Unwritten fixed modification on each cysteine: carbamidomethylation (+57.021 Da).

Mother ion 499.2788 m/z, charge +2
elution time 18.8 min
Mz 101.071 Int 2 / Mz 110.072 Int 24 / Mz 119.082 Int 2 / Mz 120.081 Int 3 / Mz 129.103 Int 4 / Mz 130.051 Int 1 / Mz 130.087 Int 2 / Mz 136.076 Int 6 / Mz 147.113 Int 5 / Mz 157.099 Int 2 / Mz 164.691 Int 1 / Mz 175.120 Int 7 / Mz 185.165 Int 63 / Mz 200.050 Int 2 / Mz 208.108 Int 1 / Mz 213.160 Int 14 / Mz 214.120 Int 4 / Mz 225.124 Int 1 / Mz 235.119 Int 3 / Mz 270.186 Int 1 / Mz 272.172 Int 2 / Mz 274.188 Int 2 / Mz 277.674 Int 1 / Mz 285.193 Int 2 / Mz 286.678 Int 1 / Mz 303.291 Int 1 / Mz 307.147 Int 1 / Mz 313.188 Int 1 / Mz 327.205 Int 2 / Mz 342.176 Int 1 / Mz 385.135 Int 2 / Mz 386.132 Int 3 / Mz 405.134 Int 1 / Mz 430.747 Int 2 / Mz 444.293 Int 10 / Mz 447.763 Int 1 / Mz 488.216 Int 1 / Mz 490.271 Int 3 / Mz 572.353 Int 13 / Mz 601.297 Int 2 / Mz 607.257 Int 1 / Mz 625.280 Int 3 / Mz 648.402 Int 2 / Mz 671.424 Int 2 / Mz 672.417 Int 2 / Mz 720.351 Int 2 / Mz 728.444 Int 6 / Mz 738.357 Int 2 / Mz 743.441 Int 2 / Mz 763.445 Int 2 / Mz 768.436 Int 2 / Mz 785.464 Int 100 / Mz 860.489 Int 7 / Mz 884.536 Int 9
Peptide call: HPDFQLLK, very strong, 98%
Mods: none | Chemical formula: C47H72N12O12 | Calculated monoisotopic mass: 996.5393 Da | Error: +3.8 ppm | Explained intensity: 19% | Bond coverage: 6 of 7 | Observed mass: 996.543 Da | Residues whose order the peaks leave open: F4-Q5
Identified fragments: 101.071 = imm Q | 110.072 = imm H | 120.081 = imm F | 129.103 = y1-H2O | 130.087 = y1-NH3 | 147.113 = y1 | 235.119 = b2 | 430.747 = y7 2+ | 490.271 = parent-H2O 2+ | 607.257 = b5-H2O | 625.280 = b5 | 648.402 = y5 | 720.351 = b6-H2O | 738.357 = b6 | 860.489 = y7

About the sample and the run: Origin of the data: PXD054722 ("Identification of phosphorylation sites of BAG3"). Sampled organism(s): Homo sapiens. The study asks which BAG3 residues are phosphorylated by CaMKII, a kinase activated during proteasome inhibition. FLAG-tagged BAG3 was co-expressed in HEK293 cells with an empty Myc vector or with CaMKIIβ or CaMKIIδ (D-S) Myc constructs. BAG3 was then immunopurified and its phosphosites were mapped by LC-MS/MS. Conditions of this sample: strain: HEK293; material: cells; genotype: BAG3-FLAG + empty Myc vector; extract: anti-FLAG immunoprecipitate, BAG3 gel band, trypsin digest. For digestion, trypsin was used. The spectra come from Q Exactive, and fragmentation was by HCD.